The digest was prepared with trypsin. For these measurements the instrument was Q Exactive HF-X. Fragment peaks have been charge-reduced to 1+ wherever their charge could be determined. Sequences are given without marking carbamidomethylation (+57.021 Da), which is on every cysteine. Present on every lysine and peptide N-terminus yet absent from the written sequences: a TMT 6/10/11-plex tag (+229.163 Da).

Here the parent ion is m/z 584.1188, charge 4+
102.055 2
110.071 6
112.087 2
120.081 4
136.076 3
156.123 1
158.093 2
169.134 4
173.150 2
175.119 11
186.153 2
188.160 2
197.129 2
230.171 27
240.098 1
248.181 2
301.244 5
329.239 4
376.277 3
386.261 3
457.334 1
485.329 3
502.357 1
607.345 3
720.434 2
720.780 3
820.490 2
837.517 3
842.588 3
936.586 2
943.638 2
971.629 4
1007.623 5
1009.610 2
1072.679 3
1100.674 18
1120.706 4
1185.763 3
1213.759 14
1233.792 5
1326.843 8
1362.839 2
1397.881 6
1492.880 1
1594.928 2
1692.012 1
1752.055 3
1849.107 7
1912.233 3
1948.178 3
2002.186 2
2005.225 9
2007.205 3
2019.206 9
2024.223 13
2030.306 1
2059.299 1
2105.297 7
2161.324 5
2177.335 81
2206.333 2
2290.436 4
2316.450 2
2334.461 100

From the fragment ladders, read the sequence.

Precursor (4+) at m/z 584.1188: neutral mass 2332.446 Da.

y ions, from the C-terminus, starting at water plus a proton (19.018):
y1 175.119: +156.101 = R
y? 837.517: +662.398 = unidentified residues
y? 936.586: +99.069 = V
y? 1007.623: +71.037 = A
y? 1120.706: +113.083 = L/I
y? 1233.792: +113.086 = L/I
y? 1362.839: +129.047 = E
y? 2005.225: +642.386 = unidentified residues
MH+ exceeds the last y ion by 328.23, corresponding to V with the terminal +229.16

With a proton (1.007) as the starting point, the b ladder from the N-terminus reads:
b1 329.239: +328.232 = V with the terminal +229.16
b2 386.261: +57.022 = G
b3 485.329: +99.068 = V
b4 842.588: +357.259 = K(+229.16)
b5 971.629: +129.041 = E
b6 1100.674: +129.045 = E
b7 1213.759: +113.085 = L/I
b8 1326.843: +113.084 = L/I
b9 1397.881: +71.038 = A

Result: VGVKEELLAV[662.398 Da]R, incomplete where a mass is shown. I and L are not distinguished.

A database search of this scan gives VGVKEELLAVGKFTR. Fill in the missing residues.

662.398 = GK(tmt)FT (calculated 662.395)
Calculated mass 2332.445 Da; observed 2332.446 Da.

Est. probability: 99%
Fragment ions: 230.171 [whole tag], 1100.674 [b6+], 1213.759 [b7+], 175.119 [y1+], 2005.225 [y14+], 1326.843 [b8+], 1397.881 [b9+], 1007.623 [y7+], 1233.792 [y9+], 301.244 [a1+], 120.081 [F immonium], 971.629 [b5+], 1120.706 [y8+], 329.239 [b1+], 837.517 [y5+], 386.261 [b2+], 485.329 [b3+], 1072.679 [a6+], 842.588 [b4+], 1185.763 [a7+], 820.490 [y5-NH3+], 936.586 [y6+], 1362.839 [y10+], 102.055 [E immonium], 943.638 [a5+], 112.087 [R-NH3 immonium], 158.093 [y1-NH3+], 457.334 [a3+]